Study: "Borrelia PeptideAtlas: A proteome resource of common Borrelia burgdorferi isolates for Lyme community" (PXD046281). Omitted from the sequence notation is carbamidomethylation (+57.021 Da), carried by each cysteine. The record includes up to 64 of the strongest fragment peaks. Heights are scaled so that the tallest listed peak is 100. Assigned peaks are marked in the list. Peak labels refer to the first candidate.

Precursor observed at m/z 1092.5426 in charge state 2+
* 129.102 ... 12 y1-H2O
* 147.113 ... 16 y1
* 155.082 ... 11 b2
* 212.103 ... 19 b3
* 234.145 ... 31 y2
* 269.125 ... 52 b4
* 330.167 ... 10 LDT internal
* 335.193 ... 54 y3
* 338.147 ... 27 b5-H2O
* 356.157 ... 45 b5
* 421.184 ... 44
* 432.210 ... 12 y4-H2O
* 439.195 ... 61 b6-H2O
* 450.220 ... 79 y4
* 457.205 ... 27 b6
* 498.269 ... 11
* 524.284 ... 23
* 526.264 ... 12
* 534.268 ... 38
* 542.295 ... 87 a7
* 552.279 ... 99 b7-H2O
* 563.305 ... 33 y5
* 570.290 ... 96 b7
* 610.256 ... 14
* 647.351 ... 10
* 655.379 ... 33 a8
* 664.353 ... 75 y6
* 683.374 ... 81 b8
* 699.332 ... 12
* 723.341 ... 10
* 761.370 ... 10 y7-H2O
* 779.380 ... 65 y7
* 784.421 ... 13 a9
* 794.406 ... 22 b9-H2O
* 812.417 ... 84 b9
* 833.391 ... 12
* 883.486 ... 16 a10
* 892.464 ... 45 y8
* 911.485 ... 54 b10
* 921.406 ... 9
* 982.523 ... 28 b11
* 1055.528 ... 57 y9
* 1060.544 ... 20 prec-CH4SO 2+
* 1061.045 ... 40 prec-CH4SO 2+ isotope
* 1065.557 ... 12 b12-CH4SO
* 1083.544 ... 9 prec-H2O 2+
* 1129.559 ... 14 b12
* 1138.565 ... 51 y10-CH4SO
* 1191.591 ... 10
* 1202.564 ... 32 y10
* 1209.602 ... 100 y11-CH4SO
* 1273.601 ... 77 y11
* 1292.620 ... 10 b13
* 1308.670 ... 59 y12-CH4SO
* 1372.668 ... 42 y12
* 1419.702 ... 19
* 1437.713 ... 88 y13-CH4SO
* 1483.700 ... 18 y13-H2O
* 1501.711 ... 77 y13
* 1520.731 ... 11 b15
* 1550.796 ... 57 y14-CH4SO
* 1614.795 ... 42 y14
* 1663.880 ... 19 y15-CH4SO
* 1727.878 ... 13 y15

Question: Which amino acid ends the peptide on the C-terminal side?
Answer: It is lysine (K).

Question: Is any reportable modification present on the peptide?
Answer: Yes, it is modified: oxidation on M12.

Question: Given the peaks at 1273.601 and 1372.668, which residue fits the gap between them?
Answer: The gap is 99.067, which matches valine (V), residue mass 99.068.

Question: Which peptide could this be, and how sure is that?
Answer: PGGGSTLIEVAM[Oxidation]YLDTIDTSK
Assignment confidence: 99%

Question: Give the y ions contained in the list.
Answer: y1, y2, y3, y4, y5, y6, y7, y8, y9, y10, y11, y12, y13, y14 and y15.

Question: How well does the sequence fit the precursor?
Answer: The calculated m/z equals 1092.5407; accordingly, the error equals +1.8 ppm.